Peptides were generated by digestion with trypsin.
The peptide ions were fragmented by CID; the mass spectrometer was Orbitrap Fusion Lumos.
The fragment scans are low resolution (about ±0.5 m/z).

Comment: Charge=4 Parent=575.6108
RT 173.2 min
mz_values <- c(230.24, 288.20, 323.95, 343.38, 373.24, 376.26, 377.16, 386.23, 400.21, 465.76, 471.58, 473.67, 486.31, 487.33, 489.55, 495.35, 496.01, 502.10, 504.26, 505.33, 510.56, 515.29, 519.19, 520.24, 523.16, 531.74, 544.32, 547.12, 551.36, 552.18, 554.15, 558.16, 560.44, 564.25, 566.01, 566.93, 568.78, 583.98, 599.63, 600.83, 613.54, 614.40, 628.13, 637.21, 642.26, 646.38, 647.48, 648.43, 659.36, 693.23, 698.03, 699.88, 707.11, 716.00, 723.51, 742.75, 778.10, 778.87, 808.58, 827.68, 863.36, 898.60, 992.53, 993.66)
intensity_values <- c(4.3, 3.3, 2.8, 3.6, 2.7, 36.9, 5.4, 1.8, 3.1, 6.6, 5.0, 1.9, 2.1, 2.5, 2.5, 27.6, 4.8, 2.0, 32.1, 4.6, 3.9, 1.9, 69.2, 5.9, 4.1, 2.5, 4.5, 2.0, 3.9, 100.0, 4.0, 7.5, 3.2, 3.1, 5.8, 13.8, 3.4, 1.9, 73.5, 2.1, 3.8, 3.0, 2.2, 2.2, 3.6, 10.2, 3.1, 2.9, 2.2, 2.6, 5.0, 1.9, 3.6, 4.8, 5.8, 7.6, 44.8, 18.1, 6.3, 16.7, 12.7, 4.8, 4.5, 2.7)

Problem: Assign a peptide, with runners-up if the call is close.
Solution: (tmt)-TSK(tmt)PGLLASVAAVAAQK(tmt) - 99%

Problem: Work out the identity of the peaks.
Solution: b12++ = 778.10; y1+ = 376.26; y2+ = 504.26; b13++ = 827.68; b14++ = 863.36; y4+ = 646.38; y1+ iso1 = 377.16; b15++ = 898.60; y2+ iso1 = 505.33; b10++ = 707.11; y4+ iso1 = 647.48; y2-H2O+ = 486.31

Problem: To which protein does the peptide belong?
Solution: Aldehyde oxidase 3 (Aox3, Q5QE80), residues 806 to 822 (other genes whose proteins hold it: 1).

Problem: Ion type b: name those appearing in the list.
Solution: b10, b12, b13, b14 and b15.

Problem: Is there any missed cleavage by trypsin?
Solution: None.